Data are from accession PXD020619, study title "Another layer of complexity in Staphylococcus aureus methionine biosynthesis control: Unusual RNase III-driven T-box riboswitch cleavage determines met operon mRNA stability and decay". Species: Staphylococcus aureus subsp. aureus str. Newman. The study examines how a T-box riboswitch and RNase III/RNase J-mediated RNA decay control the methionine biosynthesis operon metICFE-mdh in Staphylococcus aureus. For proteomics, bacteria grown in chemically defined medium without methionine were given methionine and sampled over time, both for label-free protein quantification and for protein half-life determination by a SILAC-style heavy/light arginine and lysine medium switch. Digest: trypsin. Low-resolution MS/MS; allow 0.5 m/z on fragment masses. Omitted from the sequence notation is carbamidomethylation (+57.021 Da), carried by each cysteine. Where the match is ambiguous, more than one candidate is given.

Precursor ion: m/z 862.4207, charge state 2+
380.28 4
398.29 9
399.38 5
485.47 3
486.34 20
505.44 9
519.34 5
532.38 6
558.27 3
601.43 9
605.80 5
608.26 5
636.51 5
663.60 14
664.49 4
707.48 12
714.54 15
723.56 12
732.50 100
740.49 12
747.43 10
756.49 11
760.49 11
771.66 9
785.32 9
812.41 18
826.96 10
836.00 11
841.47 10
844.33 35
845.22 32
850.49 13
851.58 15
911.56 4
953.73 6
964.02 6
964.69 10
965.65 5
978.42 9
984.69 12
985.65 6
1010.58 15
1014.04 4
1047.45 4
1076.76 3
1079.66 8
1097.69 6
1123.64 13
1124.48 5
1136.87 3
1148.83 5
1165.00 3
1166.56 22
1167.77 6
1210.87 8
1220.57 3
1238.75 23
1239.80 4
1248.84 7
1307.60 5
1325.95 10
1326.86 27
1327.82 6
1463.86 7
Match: FIHCSDLHLDSPFK[+8.0142]
Chance of being right: 99%
Molecular formula: C72[13C]6H114N18[15N]2O22S
Calculated mass: 1722.8279 Da
Mass error: -0.6 ppm
Protein: Uncharacterized protein (NWMN_1736, A0A0H3K974)
Position in protein: 4-17
Protein's organism: Staphylococcus aureus
Precursor neutral mass: 1722.827 Da
Annotation:
- 380.28: b_3-H2O
- 398.29: b_3
- 399.38: y_3
- 486.34: y_4
- 558.27: b_4
- 601.43: y_5
- 663.60: b_11++
- 714.54: y_6
- 723.56: y_12-H2O++
- 732.50: y_12++ or a_6
- 760.49: b_6
- 851.58: y_7
- 964.69: y_8
- 965.65: y_8 isotope
- 1010.58: b_8
- 1079.66: y_9
- 1123.64: b_9
- 1124.48: b_9 isotope
- 1148.83: y_10-H2O
- 1238.75: b_10
- 1239.80: b_10 isotope
- 1326.86: y_11
- 1327.82: y_11 isotope
- 1463.86: y_12